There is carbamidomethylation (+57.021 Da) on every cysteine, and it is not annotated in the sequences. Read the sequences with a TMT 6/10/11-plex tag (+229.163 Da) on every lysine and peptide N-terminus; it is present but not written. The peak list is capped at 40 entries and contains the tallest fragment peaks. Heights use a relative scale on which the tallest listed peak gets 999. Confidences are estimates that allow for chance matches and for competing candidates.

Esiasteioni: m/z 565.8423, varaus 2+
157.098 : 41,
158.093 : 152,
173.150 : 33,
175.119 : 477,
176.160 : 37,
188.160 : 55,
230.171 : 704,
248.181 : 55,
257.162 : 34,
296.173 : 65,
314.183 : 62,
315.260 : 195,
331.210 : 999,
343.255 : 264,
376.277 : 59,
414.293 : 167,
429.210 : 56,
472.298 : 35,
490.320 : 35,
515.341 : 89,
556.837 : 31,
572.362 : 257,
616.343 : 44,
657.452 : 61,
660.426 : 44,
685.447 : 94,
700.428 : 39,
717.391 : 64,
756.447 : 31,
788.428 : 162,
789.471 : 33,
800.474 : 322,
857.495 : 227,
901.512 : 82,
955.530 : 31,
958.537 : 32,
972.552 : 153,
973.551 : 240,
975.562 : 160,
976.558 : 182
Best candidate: LATGLDGVR, 0.99
Mods: only the fixed ones
Chemical formula: C46[13C]4H88N13[15N]O15
Bonds covered: 8 of 8
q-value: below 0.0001
Source protein: Opioid binding protein/cell adhesion molecule-like (Opcml, G5E8G3)
Taxon: Mus musculus
Precursor neutral mass: 1129.670 Da
Order not fixed by the main ion series: none
Peak annotations: 175.119 (y1 +R), 331.210 (y3 +GV), 616.343 (y6 +GLD), 717.391 (y7 +T), 788.428 (y8 +A), 343.255 (b1 +L), 414.293 (b2 +A), 515.341 (b3 +T), 572.362 (b4 +G), 685.447 (b5 +L), 800.474 (b6 +D), 857.495 (b7 +G), 158.093 (y1-NH3), 257.162 (y2-NH3), 314.183 (y3-NH3), 429.210 (y4-NH3), 315.260 (a1), 657.452 (a5), 556.837 (precursor-H2O²⁺), 157.098 (GV internal), 230.171 (cleaved tag)

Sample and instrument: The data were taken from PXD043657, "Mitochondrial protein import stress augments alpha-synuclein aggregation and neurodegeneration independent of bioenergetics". Material from Mus musculus was analysed. The sample: material: spinal cord, Triton X-100 insoluble fraction; extract: 0.5% Triton X-100 insoluble fraction. Enzyme: trypsin. Acquisition was done on Orbitrap Fusion Lumos.